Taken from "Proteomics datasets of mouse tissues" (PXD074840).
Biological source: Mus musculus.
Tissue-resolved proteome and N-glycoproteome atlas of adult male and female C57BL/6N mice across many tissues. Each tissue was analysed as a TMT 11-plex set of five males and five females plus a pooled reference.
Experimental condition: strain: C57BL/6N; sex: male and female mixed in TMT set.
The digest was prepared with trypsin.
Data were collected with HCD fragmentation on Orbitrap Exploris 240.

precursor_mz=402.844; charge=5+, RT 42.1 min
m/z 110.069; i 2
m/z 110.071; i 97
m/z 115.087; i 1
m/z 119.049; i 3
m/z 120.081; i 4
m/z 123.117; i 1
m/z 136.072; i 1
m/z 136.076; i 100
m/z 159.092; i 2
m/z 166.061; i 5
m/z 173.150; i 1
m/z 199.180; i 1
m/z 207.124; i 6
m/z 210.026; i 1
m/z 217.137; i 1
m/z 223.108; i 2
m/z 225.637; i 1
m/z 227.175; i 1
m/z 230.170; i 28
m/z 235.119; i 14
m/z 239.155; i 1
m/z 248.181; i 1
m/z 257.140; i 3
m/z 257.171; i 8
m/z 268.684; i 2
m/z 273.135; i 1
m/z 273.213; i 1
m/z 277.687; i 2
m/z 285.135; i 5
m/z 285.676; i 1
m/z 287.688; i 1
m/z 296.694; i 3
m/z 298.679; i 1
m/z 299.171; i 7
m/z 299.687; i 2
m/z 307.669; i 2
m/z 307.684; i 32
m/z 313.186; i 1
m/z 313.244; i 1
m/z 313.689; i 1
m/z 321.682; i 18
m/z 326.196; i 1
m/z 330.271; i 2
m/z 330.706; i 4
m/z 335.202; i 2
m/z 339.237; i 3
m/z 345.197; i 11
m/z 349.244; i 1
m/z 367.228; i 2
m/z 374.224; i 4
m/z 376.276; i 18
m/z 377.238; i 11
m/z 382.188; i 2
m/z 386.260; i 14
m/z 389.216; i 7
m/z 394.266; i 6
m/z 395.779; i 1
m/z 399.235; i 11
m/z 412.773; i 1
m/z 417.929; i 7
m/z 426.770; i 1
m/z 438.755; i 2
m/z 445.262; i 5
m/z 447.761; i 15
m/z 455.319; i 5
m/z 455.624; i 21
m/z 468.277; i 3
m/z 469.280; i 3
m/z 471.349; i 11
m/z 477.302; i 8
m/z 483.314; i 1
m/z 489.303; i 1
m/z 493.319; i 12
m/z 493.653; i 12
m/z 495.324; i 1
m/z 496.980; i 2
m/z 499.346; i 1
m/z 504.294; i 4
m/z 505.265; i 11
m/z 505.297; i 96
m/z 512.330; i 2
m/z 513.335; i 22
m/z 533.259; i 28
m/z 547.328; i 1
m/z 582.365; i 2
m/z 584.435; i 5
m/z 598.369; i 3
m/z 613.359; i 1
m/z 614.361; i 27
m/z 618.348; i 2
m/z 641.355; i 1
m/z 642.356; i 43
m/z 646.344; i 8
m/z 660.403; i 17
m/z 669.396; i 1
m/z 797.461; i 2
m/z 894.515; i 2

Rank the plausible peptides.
{"(tmt)-N(deam)GMILK(tmt)PHFHK(tmt)": 0.99}

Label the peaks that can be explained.
- 110.071: immonium H
- 120.081: immonium F
- 230.170: cleaved tag
- 257.171: y2^2
- 330.706: y3^2
- 345.197: b1
- 374.224: a2
- 376.276: y1
- 382.188: int(PHF)
- 399.235: y4^2
- 417.929: y6^3
- 447.761: y5^2
- 455.624: y7^3
- 493.319: y8^3
- 493.653: y8^3+i
- 495.324: y2-H2O
- 505.265: a3
- 513.335: y2
- 533.259: b3
- 584.435: int(ILK(tmt))
- 598.369: b7-H2O^2
- 618.348: a4
- 646.344: b4
- 660.403: y3
- 797.461: y4
- 894.515: y5